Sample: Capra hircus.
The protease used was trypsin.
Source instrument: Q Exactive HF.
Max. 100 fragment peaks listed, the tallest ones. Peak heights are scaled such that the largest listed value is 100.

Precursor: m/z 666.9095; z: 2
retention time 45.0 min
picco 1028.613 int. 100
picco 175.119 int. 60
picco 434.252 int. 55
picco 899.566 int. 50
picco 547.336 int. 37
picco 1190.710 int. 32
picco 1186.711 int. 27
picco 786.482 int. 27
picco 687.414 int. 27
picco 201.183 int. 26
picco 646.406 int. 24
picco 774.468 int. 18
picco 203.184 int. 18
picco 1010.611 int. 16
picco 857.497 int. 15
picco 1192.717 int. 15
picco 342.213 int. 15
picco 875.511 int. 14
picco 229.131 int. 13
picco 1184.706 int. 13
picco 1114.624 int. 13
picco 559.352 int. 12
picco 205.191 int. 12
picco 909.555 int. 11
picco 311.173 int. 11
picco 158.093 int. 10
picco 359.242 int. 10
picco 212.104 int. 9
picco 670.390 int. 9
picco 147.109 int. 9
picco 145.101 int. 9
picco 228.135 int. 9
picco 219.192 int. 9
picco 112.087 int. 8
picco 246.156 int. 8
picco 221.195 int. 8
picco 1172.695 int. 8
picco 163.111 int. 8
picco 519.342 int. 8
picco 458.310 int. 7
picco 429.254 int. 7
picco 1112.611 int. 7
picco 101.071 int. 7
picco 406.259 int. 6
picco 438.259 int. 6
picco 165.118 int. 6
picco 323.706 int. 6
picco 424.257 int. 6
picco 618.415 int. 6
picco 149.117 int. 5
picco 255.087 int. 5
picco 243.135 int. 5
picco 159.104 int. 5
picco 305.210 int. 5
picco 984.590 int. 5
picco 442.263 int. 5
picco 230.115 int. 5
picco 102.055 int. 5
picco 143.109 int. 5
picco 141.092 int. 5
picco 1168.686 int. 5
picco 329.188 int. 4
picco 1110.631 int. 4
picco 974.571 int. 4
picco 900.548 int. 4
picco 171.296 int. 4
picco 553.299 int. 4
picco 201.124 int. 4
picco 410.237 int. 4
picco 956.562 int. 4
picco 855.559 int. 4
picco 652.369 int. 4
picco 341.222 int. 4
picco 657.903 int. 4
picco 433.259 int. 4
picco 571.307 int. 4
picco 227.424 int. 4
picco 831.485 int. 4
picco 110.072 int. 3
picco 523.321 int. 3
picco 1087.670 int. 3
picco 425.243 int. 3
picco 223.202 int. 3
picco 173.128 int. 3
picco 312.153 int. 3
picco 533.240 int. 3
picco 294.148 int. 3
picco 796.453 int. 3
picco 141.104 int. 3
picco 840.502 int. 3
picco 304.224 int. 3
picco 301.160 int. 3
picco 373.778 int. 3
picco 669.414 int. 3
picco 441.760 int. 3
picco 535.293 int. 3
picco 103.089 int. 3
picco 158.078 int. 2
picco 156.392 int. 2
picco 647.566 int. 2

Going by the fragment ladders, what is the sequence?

For precursor m/z 666.9095 and charge 2+: neutral mass 1331.804 Da.

The y series goes from the C-terminus, and its starting value is water plus a proton (19.018):
y1 175.119: +156.101 = R
y2 246.156: +71.037 = A
y3 359.242: +113.086 = L/I
y4 458.310: +99.068 = V
y5 559.352: +101.042 = T
y6 687.414: +128.062 = Q
y7 786.482: +99.068 = V
y8 899.566: +113.084 = L/I
From the final y ion to the whole peptide (MH+): 433.25 = E with the terminal +304.21

b series, reading in from the N-terminus, initial value a proton (1.007):
b1 434.252: +433.245 = E with the terminal +304.21
b2 547.336: +113.084 = L/I
b3 646.406: +99.070 = V
b4 774.468: +128.062 = Q
b5 875.511: +101.043 = T
b6 974.571: +99.060 = V
b7 1087.670: +113.099 = L/I
Between the last b ion and the whole peptide (MH+ - H2O): 227.13 = maybe A + R, or L/I + N, or Q + V; order not shown

The peptide assignment is [+304.2054]-ELVQTVLAR, for which the calculated mass is 1331.808 Da. These steps cannot tell L from I.

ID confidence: 0.99
Annotation: 175.119 y1+, 246.156 y2+, 359.242 y3+, 458.310 y4+, 559.352 y5+, 687.414 y6+, 786.482 y7+, 899.566 y8+, 434.252 b1+, 547.336 b2+, 646.406 b3+, 774.468 b4+, 875.511 b5+, 974.571 b6+, 1087.670 b7+, 158.093 y1-NH3+, 229.131 y2-NH3+, 342.213 y3-NH3+, 669.414 y6-H2O+, 670.390 y6-NH3+, 857.497 b5-H2O+, 956.562 b6-H2O+, 406.259 a1+, 519.342 a2+, 618.415 a3+, 657.903 parent-H2O++, 173.128 int(TV-CO), 201.124 int(TV), 212.104 int(QT-H2O), 228.135 int(VQ), 230.115 int(QT), 442.263 int(LVQT), 101.071 imm. Q, 102.055 imm. E, 112.087 imm. R-NH3, 305.210 tag ion